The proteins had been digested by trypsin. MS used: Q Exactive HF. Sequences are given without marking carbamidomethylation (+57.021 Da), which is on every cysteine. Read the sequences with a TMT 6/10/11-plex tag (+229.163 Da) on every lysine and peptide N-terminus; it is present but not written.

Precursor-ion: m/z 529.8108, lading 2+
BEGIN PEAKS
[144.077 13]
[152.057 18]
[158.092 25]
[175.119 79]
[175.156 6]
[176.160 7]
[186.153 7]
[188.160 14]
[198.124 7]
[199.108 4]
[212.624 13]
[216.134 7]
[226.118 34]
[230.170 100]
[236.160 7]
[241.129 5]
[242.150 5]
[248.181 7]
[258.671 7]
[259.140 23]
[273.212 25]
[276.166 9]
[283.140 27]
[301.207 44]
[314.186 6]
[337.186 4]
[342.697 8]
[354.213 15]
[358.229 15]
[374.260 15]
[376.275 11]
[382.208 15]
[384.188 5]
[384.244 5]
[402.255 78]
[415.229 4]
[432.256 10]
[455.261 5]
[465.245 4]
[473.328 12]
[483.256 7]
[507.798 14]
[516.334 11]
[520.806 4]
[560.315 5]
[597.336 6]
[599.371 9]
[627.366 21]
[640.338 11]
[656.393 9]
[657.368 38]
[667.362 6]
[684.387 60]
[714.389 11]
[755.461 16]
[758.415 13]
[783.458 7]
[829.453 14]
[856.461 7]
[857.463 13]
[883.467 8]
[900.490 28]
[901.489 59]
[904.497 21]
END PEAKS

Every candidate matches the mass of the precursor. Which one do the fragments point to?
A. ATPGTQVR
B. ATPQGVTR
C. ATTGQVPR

The answer is B, ATPQGVTR.

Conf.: 0.99
Marked peaks: 175.119: y1 | 276.166: y2 | 432.256: y4 | 560.315: y5 | 657.368: y6 | 758.415: y7 | 301.207: b1 | 402.255: b2 | 627.366: b4 | 684.387: b5 | 783.458: b6 | 158.092: y1-NH3 | 259.140: y2-NH3 | 415.229: y4-NH3 | 640.338: y6-NH3 | 384.244: b2-H2O | 667.362: b5-NH3 | 273.212: a1 | 374.260: a2 | 599.371: a4 | 656.393: a5 | 755.461: a6 | 520.806: p-H2O²⁺ | 198.124: int(PQ-CO) | 199.108: int(TP) | 226.118: int(PQ) | 283.140: int(PQG) | 382.208: int(PQGV) | 384.188: int(TPQG) | 483.256: int(PQGVT) | 230.170: whole tag